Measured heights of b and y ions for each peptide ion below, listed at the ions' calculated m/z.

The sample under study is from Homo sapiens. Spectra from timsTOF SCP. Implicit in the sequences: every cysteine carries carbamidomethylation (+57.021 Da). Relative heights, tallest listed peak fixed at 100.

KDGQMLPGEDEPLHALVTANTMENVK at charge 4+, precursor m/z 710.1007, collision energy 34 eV
1. 560.25;100 b5
2. 620.31;79 y5
3. 866.42;61 b16++
4. 809.88;56 b15++
5. 770.39;56 b7
6. 1175.06;54 b22++
7. 429.21;48 b4
8. 906.43;43 y8
9. 721.35;37 y6
10. 835.40;37 y7
11. 774.36;36 b14++
12. 827.41;34 b8
13. 244.13;33 b2
14. 915.96;33 b17++
15. 489.27;33 y4
16. 1007.48;29 y9
17. 1034.50;28 y19++
18. 819.44;25 y15++
19. 1083.03;24 y20++
20. 673.33;22 b6
21. 1547.72;22 b14
22. 956.45;17 b9
23. 1219.64;17 y11
24. 941.47;4 y17++

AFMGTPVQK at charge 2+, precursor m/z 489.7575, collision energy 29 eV
1. 471.29;100 y4
2. 629.36;72 y6
3. 760.40;58 y7
4. 374.24;32 y3
5. 572.34;27 y5
6. 508.22;17 b5
7. 704.34;15 b7
8. 219.11;14 b2
9. 907.47;14 y8
10. 275.17;10 y2

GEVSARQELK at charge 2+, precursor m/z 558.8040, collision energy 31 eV
1. 286.14;100 b3
2. 600.31;97 b6
3. 831.47;94 y7
4. 260.20;83 y2
5. 744.44;77 y6
6. 970.50;77 b9
7. 857.41;71 b8
8. 673.40;68 y5
9. 728.37;66 b7
10. 930.54;55 y8
11. 517.30;44 y4

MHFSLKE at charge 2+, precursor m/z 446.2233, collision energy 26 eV
1. 616.29;100 b5
2. 416.18;89 b3
3. 476.27;89 y4
4. 623.34;76 y5
5. 744.39;75 b6
6. 389.24;69 y3
7. 760.40;62 y6
8. 269.11;51 b2
9. 276.16;46 y2
10. 503.21;41 b4

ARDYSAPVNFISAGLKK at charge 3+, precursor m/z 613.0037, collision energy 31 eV
1. 974.47;100 b9
2. 603.38;94 y6
3. 977.58;90 y9
4. 664.30;76 b6
5. 561.27;74 b10++
6. 860.43;74 b8
7. 1076.65;74 y10
8. 593.27;59 b5
9. 863.53;57 y8

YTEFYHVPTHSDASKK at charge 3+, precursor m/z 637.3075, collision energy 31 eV
1. 265.12;100 b2
2. 485.75;86 y9++
3. 823.40;71 y14++
4. 386.70;56 y7++
5. 603.81;52 y11++
6. 275.21;51 y2
7. 970.50;50 y9
8. 685.35;47 y12++
9. 873.93;45 y15++
10. 548.30;44 y5
11. 535.29;44 y10++
12. 541.23;44 b4
13. 638.29;37 b10++
14. 394.16;35 b3
15. 758.88;34 y13++
16. 362.24;34 y3
17. 704.29;34 b5
18. 433.28;29 y4
19. 882.40;28 b15++
20. 873.44;27 y8
21. 1206.62;22 y11
22. 635.34;22 y6
23. 841.35;21 b6
24. 1069.56;18 y10
25. 772.39;14 y7
26. 940.42;10 b7
27. 1138.52;7 b9

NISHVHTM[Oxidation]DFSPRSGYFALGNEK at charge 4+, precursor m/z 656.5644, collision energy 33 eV
1. 713.36;100 y13++
2. 560.30;87 y5
3. 551.29;82 b5
4. 917.93;61 y16++
5. 228.13;58 b2
6. 631.34;57 y6
7. 390.20;55 y3
8. 669.84;55 y12++
9. 844.41;50 y15++
10. 447.22;47 y4
11. 786.89;46 y14++
12. 452.23;42 b4
13. 543.27;38 y10++

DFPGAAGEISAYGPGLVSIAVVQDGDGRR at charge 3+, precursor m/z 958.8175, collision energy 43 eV
1. 745.32;100 b8
2. 402.19;61 y7++
3. 848.46;56 y17++
4. 803.38;54 y7
5. 1258.15;52 y26++
6. 1065.57;50 y21++
7. 1194.12;50 y24++
8. 1130.09;46 y22++
9. 929.99;42 y18++
10. 388.24;41 y3
11. 965.51;40 y19++
12. 488.21;36 b5
13. 858.40;36 b9
14. 559.25;32 b6
15. 1158.60;32 y23++
16. 1009.03;31 y20++
17. 263.10;26 b2
18. 616.27;23 b7
19. 417.18;22 b4
20. 945.43;12 b10